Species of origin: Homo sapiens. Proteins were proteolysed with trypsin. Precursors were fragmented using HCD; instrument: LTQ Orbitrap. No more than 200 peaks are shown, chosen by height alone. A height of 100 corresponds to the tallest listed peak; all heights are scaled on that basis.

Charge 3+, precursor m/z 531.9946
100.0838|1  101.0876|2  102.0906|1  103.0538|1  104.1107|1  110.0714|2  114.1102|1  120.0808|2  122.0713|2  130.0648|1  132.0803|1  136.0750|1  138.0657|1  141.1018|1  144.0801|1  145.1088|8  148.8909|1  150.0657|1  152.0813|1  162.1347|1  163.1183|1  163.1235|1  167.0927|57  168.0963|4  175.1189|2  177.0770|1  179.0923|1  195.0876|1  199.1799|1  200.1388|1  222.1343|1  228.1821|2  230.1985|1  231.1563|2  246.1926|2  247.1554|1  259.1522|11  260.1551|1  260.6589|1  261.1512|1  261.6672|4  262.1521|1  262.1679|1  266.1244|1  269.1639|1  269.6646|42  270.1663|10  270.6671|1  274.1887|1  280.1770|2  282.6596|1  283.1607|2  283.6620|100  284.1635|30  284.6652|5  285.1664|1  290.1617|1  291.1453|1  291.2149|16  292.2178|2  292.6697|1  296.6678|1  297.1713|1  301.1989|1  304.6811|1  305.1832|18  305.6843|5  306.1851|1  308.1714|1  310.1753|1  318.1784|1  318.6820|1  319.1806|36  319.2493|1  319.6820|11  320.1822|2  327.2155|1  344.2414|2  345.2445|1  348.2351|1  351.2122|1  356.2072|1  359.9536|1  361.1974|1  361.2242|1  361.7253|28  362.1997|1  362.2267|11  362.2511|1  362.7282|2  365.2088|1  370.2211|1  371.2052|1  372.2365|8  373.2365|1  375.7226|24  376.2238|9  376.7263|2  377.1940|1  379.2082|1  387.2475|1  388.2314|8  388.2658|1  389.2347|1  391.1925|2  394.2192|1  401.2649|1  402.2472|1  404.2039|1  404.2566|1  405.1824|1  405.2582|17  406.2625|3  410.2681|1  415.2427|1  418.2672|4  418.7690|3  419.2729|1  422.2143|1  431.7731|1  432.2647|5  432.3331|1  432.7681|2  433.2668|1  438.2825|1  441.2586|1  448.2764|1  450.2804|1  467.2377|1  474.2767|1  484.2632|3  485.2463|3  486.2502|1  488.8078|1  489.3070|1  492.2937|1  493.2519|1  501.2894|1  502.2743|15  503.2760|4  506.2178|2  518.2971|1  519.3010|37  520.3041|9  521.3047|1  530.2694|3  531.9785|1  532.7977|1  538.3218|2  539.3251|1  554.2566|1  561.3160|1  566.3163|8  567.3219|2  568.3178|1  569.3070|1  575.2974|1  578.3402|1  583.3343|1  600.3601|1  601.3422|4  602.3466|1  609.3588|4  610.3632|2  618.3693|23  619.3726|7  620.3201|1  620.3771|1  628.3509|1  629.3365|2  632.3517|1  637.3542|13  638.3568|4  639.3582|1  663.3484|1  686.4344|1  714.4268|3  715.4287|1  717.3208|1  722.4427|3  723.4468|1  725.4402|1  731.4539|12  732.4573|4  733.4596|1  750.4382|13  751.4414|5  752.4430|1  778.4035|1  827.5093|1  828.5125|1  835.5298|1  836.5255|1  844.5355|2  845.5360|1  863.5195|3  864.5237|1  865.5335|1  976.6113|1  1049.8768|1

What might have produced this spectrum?
(+144.10)-NLH(+57.02)ALILVNNK(+144.10)
Confidence in the match: 90%
Other candidates: none found

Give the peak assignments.
immonium H (110.0714), tag reporter (114.1102), intact tag (145.1088), a1 (231.1563), b1 (259.1522), b1 13C (260.1551), internal H(+57.02)A (266.1244), y1-17 (274.1887), internal LH(+57.02)-28 (280.1770), b3^2+ (283.6620), b3^2+ 13C (284.1635), b3^2+ 13C2 (284.6652), b3^2+ 13C3 (285.1664), y1 (291.2149), y1 13C (292.2178), internal LH(+57.02) (308.1714), b4-18^2+ (310.1753), b4^2+ (319.1806), b4^2+ 13C (319.6820), b4^2+ 13C2 (320.1822), a2 (344.2414), a2 13C (345.2445), b2 (372.2365), b2 13C (373.2365), b5^2+ (375.7226), b5^2+ 13C (376.2238), b5^2+ 13C2 (376.7263), internal LH(+57.02)A (379.2082), y2-18 (387.2475), y2-17 (388.2314), y2-17 13C (389.2347), y2 (405.2582), y2 13C (406.2625), b6^2+ (432.2647), b6^2+ 13C (432.7681), b6^2+ 13C2 (433.2668), b7^2+ (488.8078), b7^2+ 13C (489.3070), internal LH(+57.02)AL (492.2937), y3-18 (501.2894), y3-17 (502.2743), y3-17 13C (503.2760), y3 (519.3010), y3 13C (520.3041), y3 13C2 (521.3047), a3 (538.3218), a3 13C (539.3251), b3 (566.3163), b3 13C (567.3219), y4-18 (600.3601), y4-17 (601.3422), y4-17 13C (602.3466), a4 (609.3588), a4 13C (610.3632), y4 (618.3693), y4 13C (619.3726), y4 13C2 (620.3771), b4 (637.3542), b4 13C (638.3568), b4 13C2 (639.3582), y5-17 (714.4268), y5-17 13C (715.4287), a5 (722.4427), a5 13C (723.4468), y5 (731.4539), y5 13C (732.4573), y5 13C2 (733.4596), b5 (750.4382), b5 13C (751.4414), b5 13C2 (752.4430), y6-17 (827.5093), y6-17 13C (828.5125), a6 (835.5298), a6 13C (836.5255), y6 (844.5355), y6 13C (845.5360), b6 (863.5195), b6 13C (864.5237), b6 13C2 (865.5335), b7 (976.6113)

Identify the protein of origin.
Decorin (DCN, P07585), residues 106 to 116.

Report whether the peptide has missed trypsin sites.
None were missed.